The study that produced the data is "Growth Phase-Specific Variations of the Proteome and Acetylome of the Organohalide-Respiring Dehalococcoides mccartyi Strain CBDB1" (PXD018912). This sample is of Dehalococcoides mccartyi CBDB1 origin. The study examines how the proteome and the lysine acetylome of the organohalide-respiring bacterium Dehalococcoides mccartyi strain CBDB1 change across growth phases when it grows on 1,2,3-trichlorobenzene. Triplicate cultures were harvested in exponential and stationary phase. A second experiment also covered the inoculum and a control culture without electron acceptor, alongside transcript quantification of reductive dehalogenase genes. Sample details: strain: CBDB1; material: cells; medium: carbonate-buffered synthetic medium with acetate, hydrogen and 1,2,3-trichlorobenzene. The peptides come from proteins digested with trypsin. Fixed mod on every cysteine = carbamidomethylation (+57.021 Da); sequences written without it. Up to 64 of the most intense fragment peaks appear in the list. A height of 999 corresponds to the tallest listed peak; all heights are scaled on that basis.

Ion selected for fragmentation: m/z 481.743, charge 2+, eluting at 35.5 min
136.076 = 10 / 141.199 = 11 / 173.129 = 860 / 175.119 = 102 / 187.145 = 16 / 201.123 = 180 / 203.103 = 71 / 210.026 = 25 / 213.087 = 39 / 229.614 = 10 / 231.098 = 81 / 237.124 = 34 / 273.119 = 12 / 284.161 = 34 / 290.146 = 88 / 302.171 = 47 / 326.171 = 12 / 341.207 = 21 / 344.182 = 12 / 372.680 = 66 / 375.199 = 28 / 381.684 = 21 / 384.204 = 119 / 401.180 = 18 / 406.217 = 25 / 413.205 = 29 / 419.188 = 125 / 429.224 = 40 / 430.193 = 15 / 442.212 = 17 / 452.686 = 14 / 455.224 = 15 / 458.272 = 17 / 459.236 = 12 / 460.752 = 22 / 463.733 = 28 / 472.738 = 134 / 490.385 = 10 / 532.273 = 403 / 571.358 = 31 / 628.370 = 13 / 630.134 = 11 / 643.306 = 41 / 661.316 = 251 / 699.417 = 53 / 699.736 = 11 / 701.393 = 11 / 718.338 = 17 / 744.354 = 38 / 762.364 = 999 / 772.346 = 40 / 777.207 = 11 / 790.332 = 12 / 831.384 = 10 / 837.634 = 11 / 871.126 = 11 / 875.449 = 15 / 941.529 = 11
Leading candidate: SLTELEDR 0.99
Share of listed intensity explained: 84%
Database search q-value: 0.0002
Protein's organism: Dehalococcoides mccartyi
Measured neutral mass: 961.471 Da
Residues the ladder does not order: none
Peak labels: 762.364 (y6); 173.129 (a2); 532.273 (y4); 661.316 (y5); 201.123 (b2); 472.738 (prec-H2O²⁺); 419.188 (y3); 175.119 (y1); 290.146 (y2); 231.098 (internal TE); 203.103 (internal TE-CO); 372.680 (y6-H2O²⁺); 302.171 (b3); 643.306 (y5-H2O); 429.224 (y7-H2O²⁺); 213.087 (internal TE-H2O); 744.354 (y6-H2O); 284.161 (b3-H2O); 413.205 (b4-H2O); 381.684 (y6²⁺); 401.180 (y3-H2O); 875.449 (y7); 326.171 (internal LTE-H2O); 273.119 (y2-NH3); 344.182 (internal LTE)